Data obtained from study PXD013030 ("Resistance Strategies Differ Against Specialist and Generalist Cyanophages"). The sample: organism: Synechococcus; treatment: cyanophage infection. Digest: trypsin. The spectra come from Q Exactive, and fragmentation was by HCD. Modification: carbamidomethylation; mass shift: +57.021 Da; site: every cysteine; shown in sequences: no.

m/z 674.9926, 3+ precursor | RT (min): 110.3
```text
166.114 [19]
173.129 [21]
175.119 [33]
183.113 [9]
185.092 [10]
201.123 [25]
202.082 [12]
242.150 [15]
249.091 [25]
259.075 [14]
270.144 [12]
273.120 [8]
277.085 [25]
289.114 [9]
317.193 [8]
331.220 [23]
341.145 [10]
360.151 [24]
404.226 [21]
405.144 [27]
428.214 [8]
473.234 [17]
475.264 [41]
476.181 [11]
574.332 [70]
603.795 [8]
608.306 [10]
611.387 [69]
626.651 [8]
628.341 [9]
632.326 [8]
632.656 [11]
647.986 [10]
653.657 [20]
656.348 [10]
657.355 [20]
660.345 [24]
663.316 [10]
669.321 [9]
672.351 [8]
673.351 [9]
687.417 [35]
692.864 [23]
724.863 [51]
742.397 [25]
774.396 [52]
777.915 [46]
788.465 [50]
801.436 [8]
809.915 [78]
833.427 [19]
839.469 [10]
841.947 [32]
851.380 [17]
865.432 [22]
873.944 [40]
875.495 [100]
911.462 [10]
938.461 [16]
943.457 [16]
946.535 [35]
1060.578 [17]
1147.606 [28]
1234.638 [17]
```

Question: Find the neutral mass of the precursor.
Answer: Subtract 1.00728 from the m/z and multiply the result by 3: 2021.956 Da.

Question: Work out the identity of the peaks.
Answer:
175.119 → y1
331.220 → y2
166.114 → y2++
603.795 → y10++
660.345 → y11++
724.863 → y12++
774.396 → y13++
809.915 → y14++
873.944 → y15++
938.461 → y16++
277.085 → b2
405.144 → b3
476.181 → b4
628.341 → y11-CH4SO++
692.864 → y12-CH4SO++
742.397 → y13-CH4SO++
777.915 → y14-CH4SO++
841.947 → y15-CH4SO++
865.432 → y15-NH3++
259.075 → b2-H2O
341.145 → b3-CH4SO
249.091 → a2
653.657 → parent-CH4SO+++
669.321 → parent-NH3+++
428.214 → internal-EQAV

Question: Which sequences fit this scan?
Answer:
* M(+15.99)EQAVELM(+15.99)QETLAADRR (99%)
Likely also present: ISSNASTIVASAAR (2+), giving b2 201.123, y3 317.193, y4 404.226, b5 473.234, y5 475.264, y6 574.332, y7 687.417, y8 788.465, y9 875.495, y10 946.535, y11 1060.578, y12 1147.606, y13 1234.638